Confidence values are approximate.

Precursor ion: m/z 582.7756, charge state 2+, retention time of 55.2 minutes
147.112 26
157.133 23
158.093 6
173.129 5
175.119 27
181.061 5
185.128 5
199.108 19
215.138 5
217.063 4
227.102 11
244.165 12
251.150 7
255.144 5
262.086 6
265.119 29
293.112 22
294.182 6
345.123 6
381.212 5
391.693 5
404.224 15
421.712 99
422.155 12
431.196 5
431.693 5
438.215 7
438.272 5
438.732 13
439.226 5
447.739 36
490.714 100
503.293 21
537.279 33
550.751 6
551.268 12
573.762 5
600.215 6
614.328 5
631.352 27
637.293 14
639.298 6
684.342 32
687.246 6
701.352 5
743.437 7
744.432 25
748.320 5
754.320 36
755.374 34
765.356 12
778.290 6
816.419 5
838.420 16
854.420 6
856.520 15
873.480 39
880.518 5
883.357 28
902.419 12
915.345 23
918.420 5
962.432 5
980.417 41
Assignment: ALPEDEESFK
Reliability: 0.99
Also possible: none close
Formula: C51H77N11O20
Precursor mass error: +1.7 ppm
Bonds covered: 7 of 9
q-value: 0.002
Taxon: Rattus norvegicus
Measured neutral mass: 1163.537 Da
Residues whose order the peaks leave open: A1-L2
Matched peaks:
| m/z | ion |
|---|---|
| 490.71 | y8++ |
| 980.42 | y8 |
| 754.32 | y6 |
| 883.36 | y7 |
| 147.11 | y1 |
| 157.13 | a2 |
| 639.30 | y5 |
| 687.25 | internal PEDEES |
| 294.18 | y2 |
| 600.22 | internal PEDEE |
| 185.13 | b2 |
| 573.76 | precursor-H2O++ |
| 381.21 | y3 |
Probable second peptide in the scan: YEELQVTAGR (2+, m/z 583.29): y1 175.12, b2 293.11, y4 404.22, b3 422.16, y5 503.29, y6 631.35, y7 744.43, y8 873.48

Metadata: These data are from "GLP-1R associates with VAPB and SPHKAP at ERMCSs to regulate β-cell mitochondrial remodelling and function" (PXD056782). Sample species: Rattus norvegicus. Conditions of this sample: material: beta cell line (insulinoma cells); extract: anti-FLAG co-immunoprecipitate, on-bead tryptic digest. Digestion protease: trypsin. MS instrument: Q Exactive | fragmentation: HCD.